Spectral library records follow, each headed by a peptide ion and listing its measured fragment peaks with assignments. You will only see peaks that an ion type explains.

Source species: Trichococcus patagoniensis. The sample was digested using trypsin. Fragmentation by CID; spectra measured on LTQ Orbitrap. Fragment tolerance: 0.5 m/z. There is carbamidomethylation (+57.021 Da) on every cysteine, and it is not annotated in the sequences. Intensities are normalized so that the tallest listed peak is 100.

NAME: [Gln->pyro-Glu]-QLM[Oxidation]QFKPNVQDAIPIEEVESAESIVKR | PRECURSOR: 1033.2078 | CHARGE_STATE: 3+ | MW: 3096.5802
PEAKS
moz:371.89 rel_int:19 annotation:b3
moz:602.36 rel_int:9 annotation:y5
moz:619.11 rel_int:11 annotation:a5
moz:647.08 rel_int:48 annotation:b5
moz:655.77 rel_int:14 annotation:b11-H2O++
moz:793.54 rel_int:84 annotation:y14++
moz:802.44 rel_int:8 annotation:y7
moz:850.29 rel_int:17 annotation:y15++
moz:854.31 rel_int:10 annotation:b7-H2O
moz:889.47 rel_int:13 annotation:y8
moz:1117.60 rel_int:25 annotation:y10
moz:1118.57 rel_int:7 annotation:y10 isotope
moz:1162.15 rel_int:100 annotation:y21++
moz:1226.11 rel_int:13 annotation:y22++
moz:1375.36 rel_int:8 annotation:y12
moz:1399.51 rel_int:19 annotation:b12
moz:1495.59 rel_int:8 annotation:b13-NH3
moz:1512.52 rel_int:75 annotation:b13
moz:1513.35 rel_int:19 annotation:b13 isotope
Reliability: 0.99